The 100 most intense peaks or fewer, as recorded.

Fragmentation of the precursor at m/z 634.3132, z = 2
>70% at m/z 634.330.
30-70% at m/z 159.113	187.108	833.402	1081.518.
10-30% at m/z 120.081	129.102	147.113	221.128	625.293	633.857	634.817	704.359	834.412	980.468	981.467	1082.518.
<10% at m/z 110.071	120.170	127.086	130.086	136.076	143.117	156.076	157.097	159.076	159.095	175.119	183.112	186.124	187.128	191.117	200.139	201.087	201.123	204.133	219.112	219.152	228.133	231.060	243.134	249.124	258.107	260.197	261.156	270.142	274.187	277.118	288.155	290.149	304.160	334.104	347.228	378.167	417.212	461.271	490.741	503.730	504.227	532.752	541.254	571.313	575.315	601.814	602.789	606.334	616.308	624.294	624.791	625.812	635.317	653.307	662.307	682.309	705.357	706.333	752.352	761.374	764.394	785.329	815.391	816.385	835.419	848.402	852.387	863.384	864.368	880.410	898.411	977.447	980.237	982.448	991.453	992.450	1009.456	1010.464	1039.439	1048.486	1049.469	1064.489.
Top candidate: SVTFEENNSIK
Reliability: 0.99
Modified residues: none
Elemental formula: C54H86N14O21
Error: +2.1 ppm
Matched intensity: 53%
Backbone bonds with an ion: 9 of 10
Neutral mass: 1266.612 Da
Specificity: one end was not made by the enzyme
Residues the ladder does not order: S1-V2
Explained peaks: 120.081 [immonium F] | 129.102 [y1-H2O+] | 130.086 [y1-NH3+] | 147.113 [y1+] | 159.113 [a2+] | 183.112 [int VT-H2O] | 187.108 [b2+] | 201.123 [int VT] | 221.128 [int TF-CO] | 249.124 [int TF] | 260.197 [y2+] | 270.142 [b3-H2O+] | 277.118 [int FE] | 288.155 [b3+] | 347.228 [y3+] | 378.167 [int TFE] | 461.271 [y4+] | 490.741 [y8++] | 532.752 [y9-NH3++] | 575.315 [y5+] | 704.359 [y6+] | 705.357 [y6+ isotope] | 815.391 [y7-H2O+] | 833.402 [y7+] | 834.412 [y7+ isotope] | 835.419 [y7+ 2nd isotope] | 980.468 [y8+] | 981.467 [y8+ isotope] | 1064.489 [y9-NH3+] | 1081.518 [y9+] | 1082.518 [y9+ isotope]

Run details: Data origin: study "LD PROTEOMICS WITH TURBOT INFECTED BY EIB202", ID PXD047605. The sample under study is from Scophthalmus maximus. Experimental condition: material: liver lipid droplets; time: 48 hours post-injection; treatment: PBS injection (control). The protease used was trypsin. Instrument: Q Exactive HF; fragmentation: HCD.